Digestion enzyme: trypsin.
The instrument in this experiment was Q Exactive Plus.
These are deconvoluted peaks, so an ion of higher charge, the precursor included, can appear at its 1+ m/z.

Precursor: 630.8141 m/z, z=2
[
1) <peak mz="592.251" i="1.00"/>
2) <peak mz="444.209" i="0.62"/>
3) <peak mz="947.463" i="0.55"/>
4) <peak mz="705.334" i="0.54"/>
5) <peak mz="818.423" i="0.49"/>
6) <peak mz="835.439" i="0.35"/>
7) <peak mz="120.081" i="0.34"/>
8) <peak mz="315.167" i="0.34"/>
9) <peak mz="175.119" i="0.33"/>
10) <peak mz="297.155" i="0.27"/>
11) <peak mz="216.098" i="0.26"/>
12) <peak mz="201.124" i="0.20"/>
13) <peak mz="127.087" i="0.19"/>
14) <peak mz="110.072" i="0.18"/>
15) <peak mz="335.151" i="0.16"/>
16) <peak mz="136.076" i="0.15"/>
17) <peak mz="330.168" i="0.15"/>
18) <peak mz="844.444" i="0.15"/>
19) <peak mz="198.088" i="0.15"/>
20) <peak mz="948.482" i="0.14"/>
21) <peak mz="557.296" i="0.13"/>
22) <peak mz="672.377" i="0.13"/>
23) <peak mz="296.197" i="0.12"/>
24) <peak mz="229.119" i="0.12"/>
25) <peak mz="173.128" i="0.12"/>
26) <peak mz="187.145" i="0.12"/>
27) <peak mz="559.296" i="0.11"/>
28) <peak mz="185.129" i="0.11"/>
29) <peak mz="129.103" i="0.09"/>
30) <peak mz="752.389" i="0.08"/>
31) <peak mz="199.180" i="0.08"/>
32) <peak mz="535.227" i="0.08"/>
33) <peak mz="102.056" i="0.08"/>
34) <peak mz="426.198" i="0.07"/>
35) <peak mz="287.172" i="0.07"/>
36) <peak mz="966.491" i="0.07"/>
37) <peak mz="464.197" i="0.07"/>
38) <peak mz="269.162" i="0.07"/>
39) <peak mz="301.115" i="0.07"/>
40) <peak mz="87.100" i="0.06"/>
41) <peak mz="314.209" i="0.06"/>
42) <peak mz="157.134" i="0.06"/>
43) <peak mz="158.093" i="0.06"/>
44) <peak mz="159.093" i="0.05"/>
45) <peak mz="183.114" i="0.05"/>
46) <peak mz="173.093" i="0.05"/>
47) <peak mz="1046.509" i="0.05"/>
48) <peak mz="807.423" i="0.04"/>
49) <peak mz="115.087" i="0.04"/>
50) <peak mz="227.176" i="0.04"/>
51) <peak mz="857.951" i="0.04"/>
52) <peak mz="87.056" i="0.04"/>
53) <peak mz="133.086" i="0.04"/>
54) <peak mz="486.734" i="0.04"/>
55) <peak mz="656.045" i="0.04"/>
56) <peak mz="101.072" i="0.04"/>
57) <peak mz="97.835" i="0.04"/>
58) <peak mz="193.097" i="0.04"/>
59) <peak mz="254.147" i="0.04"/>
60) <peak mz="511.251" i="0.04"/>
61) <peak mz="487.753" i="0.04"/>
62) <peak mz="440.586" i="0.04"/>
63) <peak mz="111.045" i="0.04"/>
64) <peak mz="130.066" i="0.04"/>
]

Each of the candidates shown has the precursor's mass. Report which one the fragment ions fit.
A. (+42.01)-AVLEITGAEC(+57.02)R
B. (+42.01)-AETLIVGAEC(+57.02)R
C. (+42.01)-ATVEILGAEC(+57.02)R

C ((+42.01)-ATVEILGAEC(+57.02)R).

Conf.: 0.99
Labelled peaks: 102.056 -> immonium E; 158.093 -> y1-NH3; 175.119 -> y1; 330.168 -> int TVE; 335.151 -> y2; 464.197 -> y3; 535.227 -> y4; 592.251 -> y5; 705.334 -> y6; 818.423 -> y7; 947.463 -> y8